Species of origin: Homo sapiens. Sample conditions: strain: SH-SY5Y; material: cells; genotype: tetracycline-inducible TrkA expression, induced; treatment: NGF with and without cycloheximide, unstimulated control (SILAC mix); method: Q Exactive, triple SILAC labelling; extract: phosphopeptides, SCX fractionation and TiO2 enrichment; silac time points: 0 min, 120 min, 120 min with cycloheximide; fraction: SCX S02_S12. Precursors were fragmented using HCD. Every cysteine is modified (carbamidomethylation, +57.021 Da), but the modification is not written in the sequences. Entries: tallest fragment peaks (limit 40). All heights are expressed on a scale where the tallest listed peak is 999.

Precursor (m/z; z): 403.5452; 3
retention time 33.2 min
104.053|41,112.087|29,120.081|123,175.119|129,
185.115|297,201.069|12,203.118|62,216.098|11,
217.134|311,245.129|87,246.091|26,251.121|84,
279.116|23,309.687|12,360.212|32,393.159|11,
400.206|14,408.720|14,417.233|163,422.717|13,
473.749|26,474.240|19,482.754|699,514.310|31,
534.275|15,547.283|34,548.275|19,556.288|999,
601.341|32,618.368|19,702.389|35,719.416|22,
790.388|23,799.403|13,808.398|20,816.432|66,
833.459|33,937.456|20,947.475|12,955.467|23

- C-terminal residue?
  That is arginine (R).

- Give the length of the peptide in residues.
  10 residues long.

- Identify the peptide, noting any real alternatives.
  PFMNTSSLRR (confidence 99%)

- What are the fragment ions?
  104.05 immonium M | 112.09 immonium R-NH3 | 120.08 immonium F | 175.12 y1 | 216.10 int(NT) | 217.13 a2 | 245.13 b2 | 246.09 int(MN) | 251.12 int(FM-CO) | 279.12 int(FM) | 309.69 y5++ | 360.21 y6++ | 393.16 int(FMN) | 408.72 y7-NH3++ | 417.23 y7++ | 473.75 y8-H2O++ | 474.24 y8-NH3++ | 482.75 y8++ | 514.31 y4-NH3 | 547.28 y9-H2O++ | 556.29 y9++ | 601.34 y5-NH3 | 618.37 y5 | 702.39 y6-NH3 | 719.42 y6 | 816.43 y7-NH3 | 833.46 y7 | 947.48 y8-NH3